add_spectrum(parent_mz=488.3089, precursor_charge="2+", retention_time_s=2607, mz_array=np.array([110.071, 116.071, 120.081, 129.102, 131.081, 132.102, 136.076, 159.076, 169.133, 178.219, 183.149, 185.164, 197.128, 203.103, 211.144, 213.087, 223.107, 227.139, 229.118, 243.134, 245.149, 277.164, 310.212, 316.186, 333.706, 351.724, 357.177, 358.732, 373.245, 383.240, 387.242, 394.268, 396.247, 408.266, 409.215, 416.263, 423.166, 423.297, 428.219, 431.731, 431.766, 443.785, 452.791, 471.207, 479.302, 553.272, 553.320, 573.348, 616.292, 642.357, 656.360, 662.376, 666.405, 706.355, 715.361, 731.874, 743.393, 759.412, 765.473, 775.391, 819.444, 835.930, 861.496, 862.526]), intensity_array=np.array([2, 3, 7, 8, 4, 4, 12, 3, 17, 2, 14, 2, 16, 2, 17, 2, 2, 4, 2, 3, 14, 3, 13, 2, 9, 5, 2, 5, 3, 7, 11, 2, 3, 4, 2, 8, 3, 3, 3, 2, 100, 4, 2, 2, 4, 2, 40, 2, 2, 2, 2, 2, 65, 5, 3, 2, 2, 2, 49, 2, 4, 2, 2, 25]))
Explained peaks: 416.263 y4; 553.320 y5 +H; 277.164 y5^2+; 666.405 y6 +L; 333.706 y6^2+; 765.473 y7 +V; 383.240 y7^2+; 862.526 y8 +P; 431.766 y8^2+; 211.144 b2 +LP; 310.212 b3 +V; 423.297 b4 +L; 358.732 b6^2+ +HR; 408.266 b7^2+ +V; 443.785 b8^2+ +A; 183.149 a2; 479.302 p-18^2+; 169.133 PV-28 internal; 197.128 PV internal; 110.071 immonium H
Interpretation: LPVLHRVAA, 0.99
Modifications: none | Elemental formula: C45H78N14O10 | Calculated mass: 974.6025 Da | Mass error: +0.7 ppm | Matched intensity: 73% | Backbone bonds with an ion: 8 of 8 | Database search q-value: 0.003 | Neutral mass: 974.603 Da | Stretches of unproven order: none

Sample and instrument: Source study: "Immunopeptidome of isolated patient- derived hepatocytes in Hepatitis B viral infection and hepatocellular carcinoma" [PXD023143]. Origin (species): Homo sapiens. Sample conditions: extract: HLA-I bound peptides (immunoprecipitation). Enzyme field: none; sample not digested. For these measurements the instrument was Orbitrap Fusion Lumos and fragmentation was done by HCD.